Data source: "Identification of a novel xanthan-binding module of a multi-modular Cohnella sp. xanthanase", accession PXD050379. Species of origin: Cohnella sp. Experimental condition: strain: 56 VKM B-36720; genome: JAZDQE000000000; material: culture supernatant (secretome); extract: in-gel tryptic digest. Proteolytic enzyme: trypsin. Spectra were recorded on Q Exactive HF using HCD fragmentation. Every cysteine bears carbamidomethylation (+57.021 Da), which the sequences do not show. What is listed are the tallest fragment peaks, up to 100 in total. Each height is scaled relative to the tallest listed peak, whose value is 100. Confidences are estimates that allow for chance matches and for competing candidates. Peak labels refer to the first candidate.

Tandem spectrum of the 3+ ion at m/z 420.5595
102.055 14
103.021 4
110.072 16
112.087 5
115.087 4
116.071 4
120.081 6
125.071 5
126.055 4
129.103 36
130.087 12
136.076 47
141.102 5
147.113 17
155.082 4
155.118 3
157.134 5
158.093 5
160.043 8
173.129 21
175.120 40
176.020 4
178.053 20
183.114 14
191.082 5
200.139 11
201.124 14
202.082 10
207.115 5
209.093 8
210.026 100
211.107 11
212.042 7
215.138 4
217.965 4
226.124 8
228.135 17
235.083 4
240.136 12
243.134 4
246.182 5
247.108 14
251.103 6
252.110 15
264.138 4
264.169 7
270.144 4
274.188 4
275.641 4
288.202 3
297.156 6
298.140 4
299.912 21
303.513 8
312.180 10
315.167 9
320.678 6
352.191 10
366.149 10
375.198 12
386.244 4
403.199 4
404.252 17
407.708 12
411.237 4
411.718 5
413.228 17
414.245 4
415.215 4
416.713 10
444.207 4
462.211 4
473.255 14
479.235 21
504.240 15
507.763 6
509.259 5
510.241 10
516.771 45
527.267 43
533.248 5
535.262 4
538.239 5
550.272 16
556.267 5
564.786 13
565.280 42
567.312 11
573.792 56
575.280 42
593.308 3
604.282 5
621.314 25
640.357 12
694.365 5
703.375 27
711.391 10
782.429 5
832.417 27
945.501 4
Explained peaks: 573.792 [y10²⁺], 516.771 [y9²⁺], 565.280 [y10-NH3²⁺], 575.280 [y5], 175.120 [y1], 703.375 [y6], 832.417 [y7], 228.135 [b2], 504.240 [y4], 473.255 [y8²⁺], 102.055 [E immonium], 564.786 [y10-H2O²⁺], 407.708 [y7-H2O²⁺], 375.198 [y3], 211.107 [b2-NH3], 200.139 [a2], 352.191 [y6²⁺], 416.713 [y7²⁺], 315.167 [b3], 507.763 [y9-H2O²⁺], 297.156 [b3-H2O], 158.093 [y1-NH3], 112.087 [R-NH3 immonium], 945.501 [y8], 444.207 [internal NSLE], 298.140 [b3-NH3]
Proposed sequence: INSLEKAEAER
Match confidence: very high
Formula: C52H90N16O20; Monoisotopic mass: 1258.6517 Da; Precursor error: +3.9 ppm; Explained intensity: 37%; Precursor neutral mass: 1258.657 Da; Order taken from the database: A9-E10